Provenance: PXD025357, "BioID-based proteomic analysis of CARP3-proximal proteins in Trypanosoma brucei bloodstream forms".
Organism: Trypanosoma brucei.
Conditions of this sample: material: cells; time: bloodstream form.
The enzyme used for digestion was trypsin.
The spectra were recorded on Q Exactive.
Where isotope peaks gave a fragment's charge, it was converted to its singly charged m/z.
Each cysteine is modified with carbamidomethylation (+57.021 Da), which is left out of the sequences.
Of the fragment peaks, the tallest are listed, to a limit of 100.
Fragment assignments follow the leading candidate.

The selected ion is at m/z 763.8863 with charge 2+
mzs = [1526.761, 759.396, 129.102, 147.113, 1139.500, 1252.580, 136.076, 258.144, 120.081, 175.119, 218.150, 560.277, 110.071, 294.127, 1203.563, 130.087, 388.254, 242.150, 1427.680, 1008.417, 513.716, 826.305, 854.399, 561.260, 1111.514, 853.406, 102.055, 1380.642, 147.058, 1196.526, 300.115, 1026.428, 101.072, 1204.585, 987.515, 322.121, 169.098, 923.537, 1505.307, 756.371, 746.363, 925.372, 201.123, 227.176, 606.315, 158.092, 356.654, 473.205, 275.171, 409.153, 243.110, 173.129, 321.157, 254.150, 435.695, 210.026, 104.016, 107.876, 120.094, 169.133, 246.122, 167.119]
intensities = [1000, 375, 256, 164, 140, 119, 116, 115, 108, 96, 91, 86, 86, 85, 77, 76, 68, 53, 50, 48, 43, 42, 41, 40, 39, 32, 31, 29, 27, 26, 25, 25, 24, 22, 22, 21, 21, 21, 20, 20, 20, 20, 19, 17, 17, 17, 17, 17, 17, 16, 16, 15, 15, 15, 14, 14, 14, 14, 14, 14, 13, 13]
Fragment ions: 147.113: y1+; 218.150: y2+; 388.254: y4+; 923.537: y9+; 473.205: b5+; 854.399: b8+; 1139.500: b11+; 1196.526: b12+; 1380.642: b14+; 129.102: y1-H2O+; 130.087: y1-NH3+; 201.123: y2-NH3+; 561.260: b11-H2O++; 1111.514: a11+; 1526.761: precursor+; 102.055: Imm-E; 110.071: Imm-H
Possible identities:
* SAENAMHIVADGIAK: 0.99
PTMs: none | Formula: C64H107N19O22S | Monoisotopic mass: 1525.7559 Da | Precursor mass error: +1.4 ppm | Share of listed intensity explained: 52% | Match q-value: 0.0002 | Protein: Uncharacterized protein (Tb11.01.5240, Q382H0) | Position in protein: 135-149 | Organism: Trypanosoma brucei